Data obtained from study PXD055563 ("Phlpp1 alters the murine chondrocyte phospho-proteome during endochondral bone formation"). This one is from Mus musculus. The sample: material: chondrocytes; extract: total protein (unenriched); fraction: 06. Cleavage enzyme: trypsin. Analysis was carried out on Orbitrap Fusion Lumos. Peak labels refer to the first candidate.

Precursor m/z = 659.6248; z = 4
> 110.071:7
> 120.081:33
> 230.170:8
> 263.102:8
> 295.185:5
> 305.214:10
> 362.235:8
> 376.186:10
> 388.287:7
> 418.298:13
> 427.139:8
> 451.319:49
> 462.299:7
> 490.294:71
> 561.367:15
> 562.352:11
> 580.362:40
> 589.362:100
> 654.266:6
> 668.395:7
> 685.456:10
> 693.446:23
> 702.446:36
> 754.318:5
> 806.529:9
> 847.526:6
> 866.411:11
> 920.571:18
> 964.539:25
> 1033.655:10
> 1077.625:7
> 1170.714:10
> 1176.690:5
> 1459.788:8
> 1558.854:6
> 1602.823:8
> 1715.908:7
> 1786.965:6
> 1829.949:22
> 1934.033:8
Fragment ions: y1 451.319, y2 580.362, y3 693.446, y4 806.529, y5 920.571, y6 1033.655, y7 1170.714, y9 1459.788, y10 1558.854, y12 1786.965, y13 1934.033, b1 362.235, b2 490.294, b3 589.362, b4 702.446, b6 964.539, b7 1077.625, b8 1176.690, b11 1602.823, b12 1715.908, b13 1829.949, y2-H2O 562.352, a2 462.299, a3 561.367, FD internal 263.102, LFD internal 376.186, C(+57.02)EH internal 427.139, immonium H 110.071, immonium F 120.081, whole tag 305.214
Top hit: (+304.21)-GQVLFDLVC(+57.02)EHLNLLEK(+304.21) [firm, 99%]
Mods: a TMTpro tag on the N-terminus, carbamidomethylation on C9 and a TMTpro tag on K17
Calculated monoisotopic mass: 2634.4700 Da
Precursor error: +0.0 ppm
Bond coverage: 15 of 16
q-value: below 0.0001
Organism: Mus musculus
Neutral mass: 2634.470 Da